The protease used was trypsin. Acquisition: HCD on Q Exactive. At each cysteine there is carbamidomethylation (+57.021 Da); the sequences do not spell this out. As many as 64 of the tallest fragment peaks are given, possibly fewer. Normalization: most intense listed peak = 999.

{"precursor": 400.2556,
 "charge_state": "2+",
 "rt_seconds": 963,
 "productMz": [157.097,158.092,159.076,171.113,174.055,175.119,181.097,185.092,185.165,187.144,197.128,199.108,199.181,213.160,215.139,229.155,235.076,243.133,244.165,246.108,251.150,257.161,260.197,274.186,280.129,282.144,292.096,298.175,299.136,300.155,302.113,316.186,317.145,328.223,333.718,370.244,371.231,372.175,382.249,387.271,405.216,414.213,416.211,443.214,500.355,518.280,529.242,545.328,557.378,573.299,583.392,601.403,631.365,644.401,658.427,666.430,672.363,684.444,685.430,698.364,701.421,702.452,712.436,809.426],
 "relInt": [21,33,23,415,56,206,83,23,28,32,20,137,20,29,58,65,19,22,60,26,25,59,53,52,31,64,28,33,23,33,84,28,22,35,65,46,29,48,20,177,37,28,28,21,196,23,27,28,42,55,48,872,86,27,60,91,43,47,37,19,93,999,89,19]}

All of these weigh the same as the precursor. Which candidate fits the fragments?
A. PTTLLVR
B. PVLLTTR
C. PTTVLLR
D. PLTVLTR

A fits best.

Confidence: 99%
Annotation: y1+ at 175.12, y2+ at 274.19, y3+ at 387.27, y4+ at 500.36, y5+ at 601.40, y6+ at 702.45, b2+ at 199.11, b3+ at 300.16, y1-NH3+ at 158.09, y2-NH3+ at 257.16, y3-NH3+ at 370.24, y5-H2O+ at 583.39, y6-H2O+ at 684.44, y6-NH3+ at 685.43, b2-H2O+ at 181.10, b3-H2O+ at 282.14, a2+ at 171.11, LV-CO internal at 185.17, TL-CO internal at 187.14, TL-H2O internal at 197.13, LV internal at 213.16, TL internal at 215.14, TTL-H2O internal at 298.18, TTL internal at 316.19, TLL internal at 328.22